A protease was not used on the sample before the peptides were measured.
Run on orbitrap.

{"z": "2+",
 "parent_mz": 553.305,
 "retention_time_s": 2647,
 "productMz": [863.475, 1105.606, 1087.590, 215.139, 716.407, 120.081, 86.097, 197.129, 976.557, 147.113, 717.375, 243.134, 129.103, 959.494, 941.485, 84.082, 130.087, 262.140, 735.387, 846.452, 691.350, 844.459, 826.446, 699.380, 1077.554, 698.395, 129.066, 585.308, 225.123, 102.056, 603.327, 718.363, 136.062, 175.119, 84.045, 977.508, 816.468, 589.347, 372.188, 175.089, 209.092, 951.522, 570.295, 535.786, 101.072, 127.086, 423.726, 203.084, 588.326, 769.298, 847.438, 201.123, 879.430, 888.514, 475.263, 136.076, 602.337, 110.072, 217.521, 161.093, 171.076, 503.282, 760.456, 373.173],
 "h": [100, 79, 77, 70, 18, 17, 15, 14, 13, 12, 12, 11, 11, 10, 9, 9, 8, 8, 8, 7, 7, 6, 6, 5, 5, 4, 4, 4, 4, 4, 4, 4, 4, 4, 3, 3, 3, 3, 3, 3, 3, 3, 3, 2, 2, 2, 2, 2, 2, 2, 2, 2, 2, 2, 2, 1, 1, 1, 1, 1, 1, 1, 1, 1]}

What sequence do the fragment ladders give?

From precursor m/z 553.305 and charge 2+, the neutral mass comes to 1104.595 Da.

y ions: C-terminus first, starting mass water plus a proton (19.018):
y1 147.113: +128.095 = K
y2 262.140: +115.027 = D
y4 503.282: +241.142 = a gap that could be L/I + Q
y ion 863.475: +360.193 = residues left unassigned
y ion 976.557: +113.082 = L/I
Delta mass, final y ion to intact peptide (MH+): 129.05 = E

The b-ion series, read from the N-terminus, with a start of 1.007 (one proton):
b2 243.134: +242.127 = a gap that could be E + L/I, or K + N
b ion 603.327: +360.193 = residues left unassigned
b ion 716.407: +113.080 = L/I
b ion 844.459: +128.052 = Q
b ion 959.494: +115.035 = D
Final b -> MH+ less water: 128.10 = K

What the steps support is EL[360.193]LQDK; they leave the rest open. L is written for L/I.

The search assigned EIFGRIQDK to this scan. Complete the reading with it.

360.193 Da is FGR, whose residues add up to 360.191.
Calculated mass 1104.593 Da; observed 1104.595 Da.

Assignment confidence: 0.99
Fragment assignments: Imm-E-H2O = 84.05; Imm-K-NH3 = 84.08; Imm-L/I = 86.10; Imm-Q = 101.07; a1+ = 102.06; Imm-F = 120.08; y1-H2O+ = 129.10; y1-NH3+ = 130.09; y1+ = 147.11; a2+ = 215.14; b2-H2O+ = 225.12; b2+ = 243.13; y2+ = 262.14; b3-H2O+ = 372.19; y3-NH3+ = 373.17; y7-NH3++ = 423.73; y4+ = 503.28; b5-H2O+ = 585.31; b5+ = 603.33; b6-H2O+ = 698.40; b6-NH3+ = 699.38; b6+ = 716.41; a7+ = 816.47; b7+ = 844.46; y7-NH3+ = 846.45; y7+ = 863.48; b8-H2O+ = 941.49; b8+ = 959.49; y8+ = 976.56; precursor+ = 1105.61